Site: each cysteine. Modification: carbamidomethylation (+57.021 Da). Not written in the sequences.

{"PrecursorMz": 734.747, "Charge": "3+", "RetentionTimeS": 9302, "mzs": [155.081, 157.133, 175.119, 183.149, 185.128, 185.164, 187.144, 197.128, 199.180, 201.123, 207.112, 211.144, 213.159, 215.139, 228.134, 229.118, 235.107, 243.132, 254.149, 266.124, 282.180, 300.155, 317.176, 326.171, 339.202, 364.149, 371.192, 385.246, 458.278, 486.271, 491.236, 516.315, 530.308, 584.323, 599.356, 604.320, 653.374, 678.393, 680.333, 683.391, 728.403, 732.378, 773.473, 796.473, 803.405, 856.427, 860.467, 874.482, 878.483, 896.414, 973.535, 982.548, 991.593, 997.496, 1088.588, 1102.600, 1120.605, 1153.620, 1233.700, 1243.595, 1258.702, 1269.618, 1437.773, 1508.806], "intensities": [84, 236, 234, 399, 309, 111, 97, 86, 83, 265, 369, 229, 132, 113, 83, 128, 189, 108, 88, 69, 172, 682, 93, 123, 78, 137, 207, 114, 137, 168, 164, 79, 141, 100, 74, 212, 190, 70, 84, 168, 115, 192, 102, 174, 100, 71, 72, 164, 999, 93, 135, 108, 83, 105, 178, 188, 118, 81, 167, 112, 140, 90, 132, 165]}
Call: LADIAPIAGFIEIPQHQLQK
Estimated probability: 90%
Mods: none | Formula: C102H164N26O28 | Calculated monoisotopic mass: 2201.2208 Da | Explained intensity: 43% | Cleavages seen: 9 of 19 | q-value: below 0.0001 | From protein: Transmembrane protein (A0A3Q0KSY7) | Protein positions: 149-168 | Precursor neutral mass: 2201.219 Da | Order taken from the database: L1-A2, I4-I7, G9-F10, E12-I13, P14-Q15, Q17-K20
Annotation:
516.315,y4+
653.374,y5+
878.483,y7+
1120.605,y9+
1233.700,y10+
1437.773,y12+
1508.806,y13+
185.128,b2+
300.155,b3+
1102.600,y9-H2O+
157.133,a2+
282.180,int IAP
339.202,int IPQ
371.192,int ADIA
486.271,int PIAGF
491.236,int PQHQ
599.356,int PIAGFI
604.320,int PQHQL
732.378,int PQHQLQ

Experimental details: Biological source: Schistosoma mansoni. Experimental condition: material: male head; time: adult, 45 days after mouse infection; sex: male. The peptides come from proteins digested with trypsin.